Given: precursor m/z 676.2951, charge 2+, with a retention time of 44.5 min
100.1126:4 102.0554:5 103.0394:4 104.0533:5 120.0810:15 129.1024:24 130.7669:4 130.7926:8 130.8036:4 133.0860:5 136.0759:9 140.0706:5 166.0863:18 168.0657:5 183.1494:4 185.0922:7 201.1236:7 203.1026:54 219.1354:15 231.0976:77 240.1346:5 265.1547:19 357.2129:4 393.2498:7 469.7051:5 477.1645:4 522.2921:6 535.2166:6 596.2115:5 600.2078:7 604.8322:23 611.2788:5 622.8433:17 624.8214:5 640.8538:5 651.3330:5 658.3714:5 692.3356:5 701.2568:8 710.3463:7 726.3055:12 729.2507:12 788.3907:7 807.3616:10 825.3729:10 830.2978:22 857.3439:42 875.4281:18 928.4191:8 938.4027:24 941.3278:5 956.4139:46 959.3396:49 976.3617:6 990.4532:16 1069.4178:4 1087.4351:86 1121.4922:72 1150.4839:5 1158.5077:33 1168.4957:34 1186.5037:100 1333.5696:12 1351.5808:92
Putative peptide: TEMDSHEEKVF
Certainty: almost certain
Formula: C57H86N14O22S
Precursor error: -0.4 ppm
Matched intensity: 67%
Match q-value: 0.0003
Species: Homo sapiens
Fragment ions:
100.1126 4 unassigned
102.0554 5 immonium E
103.0394 4 unassigned
104.0533 5 immonium M
120.0810 15 immonium F
129.1024 24 unassigned
130.7669 4 unassigned
130.7926 8 unassigned
130.8036 4 unassigned
133.0860 5 unassigned
136.0759 9 unassigned
140.0706 5 unassigned
166.0863 18 y1
168.0657 5 unassigned
183.1494 4 unassigned
185.0922 7 unassigned
201.1236 7 unassigned
203.1026 54 a2
219.1354 15 unassigned
231.0976 77 b2
240.1346 5 unassigned
265.1547 19 y2
357.2129 4 int EKV
393.2498 7 y3
469.7051 5 unassigned
477.1645 4 b4
522.2921 6 y4
535.2166 6 b9-H2O++
596.2115 5 unassigned
600.2078 7 unassigned
604.8322 23 unassigned
611.2788 5 unassigned
622.8433 17 unassigned
624.8214 5 unassigned
640.8538 5 unassigned
651.3330 5 y5
658.3714 5 unassigned
692.3356 5 unassigned
701.2568 8 b6
710.3463 7 unassigned
726.3055 12 unassigned
729.2507 12 unassigned
788.3907 7 y6
807.3616 10 unassigned
825.3729 10 unassigned
830.2978 22 b7
857.3439 42 unassigned
875.4281 18 y7
928.4191 8 unassigned
938.4027 24 unassigned
941.3278 5 b8-H2O
956.4139 46 unassigned
959.3396 49 b8
976.3617 6 unassigned
990.4532 16 y8
1069.4178 4 b9-H2O
1087.4351 86 b9
1121.4922 72 y9
1150.4839 5 unassigned
1158.5077 33 a10
1168.4957 34 b10-H2O
1186.5037 100 b10
1333.5696 12 unassigned
1351.5808 92 prec

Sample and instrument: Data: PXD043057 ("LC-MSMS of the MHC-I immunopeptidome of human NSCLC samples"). The sample derives from Homo sapiens. Experimental condition: material: lung tumor tissue; clinical group: non-small cell lung carcinoma; extract: MHC class I immunoprecipitation (W6/32), eluted peptides. The peptides were not produced by a protease digestion step. Mass spectrometer: orbitrap.